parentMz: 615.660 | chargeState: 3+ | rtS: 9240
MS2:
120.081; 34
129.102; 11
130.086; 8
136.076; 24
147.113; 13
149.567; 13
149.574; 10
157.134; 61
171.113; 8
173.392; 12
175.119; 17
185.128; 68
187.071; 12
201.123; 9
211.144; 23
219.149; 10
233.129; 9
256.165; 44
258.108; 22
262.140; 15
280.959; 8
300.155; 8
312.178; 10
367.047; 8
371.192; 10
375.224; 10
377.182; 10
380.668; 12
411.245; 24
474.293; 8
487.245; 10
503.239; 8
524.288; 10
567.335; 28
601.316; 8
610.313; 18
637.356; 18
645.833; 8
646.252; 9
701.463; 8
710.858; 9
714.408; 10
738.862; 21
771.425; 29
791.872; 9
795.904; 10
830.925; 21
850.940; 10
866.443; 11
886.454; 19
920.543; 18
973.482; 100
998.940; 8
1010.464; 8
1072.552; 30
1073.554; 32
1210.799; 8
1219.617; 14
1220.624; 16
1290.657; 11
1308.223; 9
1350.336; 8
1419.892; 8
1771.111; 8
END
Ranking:
1. IAALGEAFVSDGFGVVHR, probability 0.99
Modified residues: none | Chemical formula: C84H129N23O24 | Matched intensity: 64% | Bonds covered: 15 of 17 | Measured neutral mass: 1843.958 Da | Order not fixed by the main ion series: G5-E6, G14-V15
Matched peaks:
120.081	immonium F
157.134	a2
171.113	int(LG)
175.119	y1
185.128	b2
187.071	int(GE)
256.165	b3
258.108	int(GEA)
300.155	int(LGE)
312.178	y2
371.192	int(ALGE)
411.245	y3
487.245	y9++
567.335	y5
610.313	y11++
645.833	y12++
714.408	y6
738.862	y14++
771.425	y7
830.925	y16++
866.443	y17++
886.454	y8
973.482	y9
1072.552	y10
1073.554	y10 isotope
1219.617	y11
1220.624	y11 isotope
1290.657	y12

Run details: Sample conditions: organism: human gut microbiota; material: fecal microbes (stool). Enzyme used for proteolysis: trypsin. Fragmentation: HCD; instrument: Orbitrap Fusion.